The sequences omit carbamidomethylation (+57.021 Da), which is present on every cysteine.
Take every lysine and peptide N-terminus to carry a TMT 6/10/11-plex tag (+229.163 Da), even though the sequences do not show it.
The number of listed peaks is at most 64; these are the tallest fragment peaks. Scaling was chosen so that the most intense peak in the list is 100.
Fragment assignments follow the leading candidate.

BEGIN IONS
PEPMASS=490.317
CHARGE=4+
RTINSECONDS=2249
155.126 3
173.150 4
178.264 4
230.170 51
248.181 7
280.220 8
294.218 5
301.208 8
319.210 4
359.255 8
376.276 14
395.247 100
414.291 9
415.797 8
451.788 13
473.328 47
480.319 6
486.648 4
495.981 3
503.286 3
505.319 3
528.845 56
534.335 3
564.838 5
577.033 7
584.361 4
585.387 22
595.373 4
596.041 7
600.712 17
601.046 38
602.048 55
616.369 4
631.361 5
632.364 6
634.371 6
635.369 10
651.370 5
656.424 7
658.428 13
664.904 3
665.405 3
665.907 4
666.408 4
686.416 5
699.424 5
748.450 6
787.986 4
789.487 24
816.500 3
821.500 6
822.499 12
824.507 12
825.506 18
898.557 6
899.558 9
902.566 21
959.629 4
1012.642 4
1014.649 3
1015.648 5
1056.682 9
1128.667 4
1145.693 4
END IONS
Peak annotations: y1+ +K = 376.28, y2+ +P = 473.33, y3++ +K = 415.80, y4+ +E = 959.63, y4++ = 480.32, y5+ +P = 1056.68, y5++ = 528.85, y6++ +I = 585.39, y8++ +SD = 686.42, b1++ +K = 294.22, b3+ +SD = 789.49, b3++ = 395.25, b4+ +I = 902.57, b4++ = 451.79, b6+ +PE = 1128.67, b6++ = 564.84, b7+++ +K = 495.98, PEK internal = 584.36, cleaved tag = 230.17
Candidates, best first:
- KSDIPEKPK	99%
PTMs: only the fixed ones; Calculated monoisotopic mass: 1957.2383 Da; Matched intensity: 53%; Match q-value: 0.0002; Observed mass: 1957.239 Da; Order taken from the database: S2-D3

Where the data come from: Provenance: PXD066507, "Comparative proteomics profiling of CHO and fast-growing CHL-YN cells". Sample species: Cricetulus griseus. The sample: tmt channels: CHO-K1-IgG cells, CHL-YN-IgG cells, lung tissue (triplicates); fraction: 12. Protease for the digest: trypsin. Which instrument and fragmentation? Orbitrap Fusion Lumos and HCD.